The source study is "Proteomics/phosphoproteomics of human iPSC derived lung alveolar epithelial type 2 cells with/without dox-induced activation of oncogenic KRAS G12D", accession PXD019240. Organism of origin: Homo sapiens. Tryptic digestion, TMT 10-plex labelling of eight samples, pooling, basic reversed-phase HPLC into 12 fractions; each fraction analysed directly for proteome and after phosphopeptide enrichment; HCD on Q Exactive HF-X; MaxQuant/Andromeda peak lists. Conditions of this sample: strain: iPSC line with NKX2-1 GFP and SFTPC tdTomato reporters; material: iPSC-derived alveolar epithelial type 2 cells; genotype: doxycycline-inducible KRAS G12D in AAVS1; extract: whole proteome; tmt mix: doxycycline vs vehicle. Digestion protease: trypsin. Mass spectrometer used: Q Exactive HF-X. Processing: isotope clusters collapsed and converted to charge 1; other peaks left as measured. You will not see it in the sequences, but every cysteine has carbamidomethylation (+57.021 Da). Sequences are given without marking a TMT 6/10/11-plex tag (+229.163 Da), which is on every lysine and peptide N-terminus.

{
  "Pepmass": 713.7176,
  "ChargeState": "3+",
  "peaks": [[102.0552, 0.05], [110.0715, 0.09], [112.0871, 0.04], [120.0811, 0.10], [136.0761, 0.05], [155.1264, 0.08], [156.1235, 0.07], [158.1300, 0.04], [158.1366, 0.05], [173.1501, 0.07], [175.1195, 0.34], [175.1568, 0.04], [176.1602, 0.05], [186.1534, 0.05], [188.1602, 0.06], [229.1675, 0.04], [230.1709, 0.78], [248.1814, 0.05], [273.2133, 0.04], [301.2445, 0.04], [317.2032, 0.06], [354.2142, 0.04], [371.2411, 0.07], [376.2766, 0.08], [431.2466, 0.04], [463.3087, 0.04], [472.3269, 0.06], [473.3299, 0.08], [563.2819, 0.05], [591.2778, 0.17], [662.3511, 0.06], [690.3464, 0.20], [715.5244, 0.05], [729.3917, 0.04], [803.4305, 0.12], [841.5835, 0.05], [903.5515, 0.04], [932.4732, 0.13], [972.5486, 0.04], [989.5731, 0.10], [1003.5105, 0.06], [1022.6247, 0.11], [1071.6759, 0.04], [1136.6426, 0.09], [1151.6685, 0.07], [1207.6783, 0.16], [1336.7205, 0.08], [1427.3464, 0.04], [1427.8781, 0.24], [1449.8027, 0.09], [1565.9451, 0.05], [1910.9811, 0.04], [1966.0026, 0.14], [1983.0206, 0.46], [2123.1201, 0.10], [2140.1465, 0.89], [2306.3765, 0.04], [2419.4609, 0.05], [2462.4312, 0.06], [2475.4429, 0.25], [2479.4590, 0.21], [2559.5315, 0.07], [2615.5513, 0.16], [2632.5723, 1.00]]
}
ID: SNCVLEAFGNAKTNR
Certainty: almost certain
Next best: none
Modifications: only the fixed ones
Formula: C85[13C]8H153N25[15N]2O28S
Mass error: +0.1 ppm
Matched intensity: 34%
Source protein: Unconventional myosin-Id (MYO1D, O94832)
Precursor neutral mass: 2138.131 Da
Order not shown by the fragments: G9-N14
Marked peaks:
- 230.1709: intact tag
- 175.1195: y1
- 690.3464: b4
- 591.2778: b3
- 1207.6783: y9
- 932.4732: b6
- 803.4305: b5
- 989.5731: y7
- 120.0811: Imm-F
- 1449.8027: y11
- 1136.6426: y8
- 1336.7205: y10
- 662.3511: a4
- 1003.5105: b7
- 317.2032: b1
- 563.2819: a3
- 102.0552: Imm-E
- 431.2466: b2
- 112.0871: Imm-R-NH3
- 972.5486: y7-NH3